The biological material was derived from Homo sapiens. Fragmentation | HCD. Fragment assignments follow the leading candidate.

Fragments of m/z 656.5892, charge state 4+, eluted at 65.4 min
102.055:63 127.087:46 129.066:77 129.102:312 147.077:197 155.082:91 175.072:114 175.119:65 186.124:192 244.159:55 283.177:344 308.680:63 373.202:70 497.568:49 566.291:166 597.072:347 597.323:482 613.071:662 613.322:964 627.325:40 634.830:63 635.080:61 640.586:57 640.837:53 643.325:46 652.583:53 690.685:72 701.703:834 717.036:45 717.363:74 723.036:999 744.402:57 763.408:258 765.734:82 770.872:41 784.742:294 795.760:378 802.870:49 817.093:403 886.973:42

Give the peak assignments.
175.119,y1 +R
244.159,y4++ +GVR
308.680,y5++ +E
373.202,y6++ +E
566.291,y10++
497.568,y13+++ +PM[+15.9949]D
802.870,y15++ +GG
690.685,y19+++
723.036,y20+++ +P
765.734,y21+++ +K
784.742,y22+++ +G
817.093,y23+++ +P
613.071,y23++++
634.830,y24++++ +S
175.072,b2 +SS
770.872,y15-CH4SO++
147.077,a2
640.586,p-CH4SO++++
283.177,internal-PGK
102.055,imm(E)
613.322,y23++++ M+1
635.080,y24++++ M+1
640.837,p-CH4SO++++ M+1

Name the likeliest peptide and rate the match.
SSPGKPPRLVGGPM[+15.9949]DASVEEEGVRR [firm]